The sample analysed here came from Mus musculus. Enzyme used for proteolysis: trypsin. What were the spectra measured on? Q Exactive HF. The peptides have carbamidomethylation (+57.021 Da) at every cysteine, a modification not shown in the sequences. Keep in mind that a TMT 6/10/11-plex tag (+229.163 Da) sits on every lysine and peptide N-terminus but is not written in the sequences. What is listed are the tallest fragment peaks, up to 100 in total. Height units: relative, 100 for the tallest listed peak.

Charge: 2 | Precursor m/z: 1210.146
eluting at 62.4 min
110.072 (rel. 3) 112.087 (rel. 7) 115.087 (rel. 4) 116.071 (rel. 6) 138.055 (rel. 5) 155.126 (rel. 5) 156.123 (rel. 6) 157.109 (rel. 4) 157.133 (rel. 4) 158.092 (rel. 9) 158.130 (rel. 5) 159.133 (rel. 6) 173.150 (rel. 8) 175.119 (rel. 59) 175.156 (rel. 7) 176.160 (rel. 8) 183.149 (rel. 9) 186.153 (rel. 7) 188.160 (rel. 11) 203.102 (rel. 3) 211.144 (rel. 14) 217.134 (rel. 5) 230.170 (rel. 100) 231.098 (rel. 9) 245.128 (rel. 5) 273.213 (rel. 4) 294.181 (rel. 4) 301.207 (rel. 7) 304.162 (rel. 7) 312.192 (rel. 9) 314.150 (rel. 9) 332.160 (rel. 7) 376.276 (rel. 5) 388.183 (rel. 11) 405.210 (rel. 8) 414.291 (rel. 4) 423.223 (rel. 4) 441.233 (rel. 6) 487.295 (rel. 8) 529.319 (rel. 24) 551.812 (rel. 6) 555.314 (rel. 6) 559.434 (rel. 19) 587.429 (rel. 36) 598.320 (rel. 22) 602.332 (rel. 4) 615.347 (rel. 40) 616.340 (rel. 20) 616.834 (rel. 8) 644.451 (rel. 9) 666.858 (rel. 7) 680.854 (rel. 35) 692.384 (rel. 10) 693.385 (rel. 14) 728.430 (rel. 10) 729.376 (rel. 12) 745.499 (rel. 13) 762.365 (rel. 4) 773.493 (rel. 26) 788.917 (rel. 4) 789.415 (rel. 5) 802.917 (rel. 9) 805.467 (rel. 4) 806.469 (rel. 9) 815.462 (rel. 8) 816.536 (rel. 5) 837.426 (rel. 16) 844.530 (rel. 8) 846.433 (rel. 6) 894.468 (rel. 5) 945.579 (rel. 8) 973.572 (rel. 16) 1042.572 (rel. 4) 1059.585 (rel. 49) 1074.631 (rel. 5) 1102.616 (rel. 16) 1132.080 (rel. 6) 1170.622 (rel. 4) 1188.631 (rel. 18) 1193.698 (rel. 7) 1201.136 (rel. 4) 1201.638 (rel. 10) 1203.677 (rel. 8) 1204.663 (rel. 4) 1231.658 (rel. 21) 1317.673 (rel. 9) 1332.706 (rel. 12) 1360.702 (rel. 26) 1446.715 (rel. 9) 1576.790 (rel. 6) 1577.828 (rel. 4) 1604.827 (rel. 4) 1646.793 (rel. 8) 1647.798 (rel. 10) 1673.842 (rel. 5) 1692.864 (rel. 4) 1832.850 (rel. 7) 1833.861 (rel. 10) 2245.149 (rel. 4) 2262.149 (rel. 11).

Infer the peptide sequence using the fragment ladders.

For precursor m/z 1210.146 and charge 2+: neutral mass 2418.277 Da.

The y ions, taken from the C-terminus, build up from water plus a proton (19.018):
y1 175.119: +156.101 = R
y2 304.162: +129.043 = E
y3 405.210: +101.048 = T
y5 615.347: +210.137 = a gap that may be L/I + P (this step gives no order)
y6 728.430: +113.083 = L/I
y7 815.462: +87.032 = S
y9 1059.585: +244.123 = a gap that may be F + P, or L/I + M (this step gives no order)
y10 1188.631: +129.046 = E
y11 1317.673: +129.042 = E
y12 1446.715: +129.042 = E
y14 1646.793: +200.078 = a gap that may be A + E (this step gives no order)
y16 1832.850: +186.057 = a gap that may be A + D, or E + G (this step gives no order)
Between the last y ion and the whole peptide (MH+): 586.43 = K(+229.16) with the terminal +229.16

Here is the b series, read from the N-terminus and starting from a proton (1.007):
b1 587.429: +586.422 = K(+229.16) with the terminal +229.16
b2 644.451: +57.022 = G
b3 773.493: +129.042 = E
b4 844.530: +71.037 = A
b5 973.572: +129.042 = E
b6 1102.616: +129.044 = E
b7 1231.658: +129.042 = E
b8 1360.702: +129.044 = E
b10 1604.827: +244.125 = a gap that may be F + P, or L/I + M (this step gives no order)

Partial sequence: KGEAEEEE<244.125>SL<210.137>TER. Mass does not tell L from I, so L stands for either.

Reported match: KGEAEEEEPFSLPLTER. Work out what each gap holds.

The gap of 244.125 is PF, calculated 244.121.
The gap of 210.137 is PL, calculated 210.137.
Calculated mass 2418.268 Da; observed 2418.277 Da.

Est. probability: 99%
Assigned peaks:
112.087: imm(R-NH3)
157.109: y1-H2O
158.092: y1-NH3
175.119: y1
183.149: internal-LP-CO
203.102: internal-TE-CO
211.144: internal-LP
217.134: internal-PF-CO
230.170: cleaved tag
231.098: internal-TE
245.128: internal-PF
294.181: internal-PLT-H2O
304.162: y2
312.192: internal-PLT
314.150: internal-PFS-H2O
332.160: internal-PFS
388.183: y3-NH3
405.210: y3
441.233: internal-PLTE
559.434: a1
587.429: b1
598.320: y5-NH3
615.347: y5
644.451: b2
680.854: b8^2+
728.430: y6
729.376: b9^2+
745.499: a3
773.493: b3
802.917: b10^2+
815.462: y7
816.536: a4
837.426: b11-H2O^2+
844.530: b4
846.433: b11^2+
894.468: b12-NH3^2+
945.579: a5
973.572: b5
1059.585: y9
1102.616: b6
1170.622: y10-H2O
1188.631: y10
1201.136: precursor-H2O^2+
1201.638: precursor-NH3^2+
1231.658: b7
1317.673: y11
1332.706: a8
1360.702: b8
1446.715: y12
1604.827: b10
1646.793: y14
1647.798: y14 isotope
1673.842: b11-H2O
1832.850: y16
1833.861: y16 isotope
2245.149: b16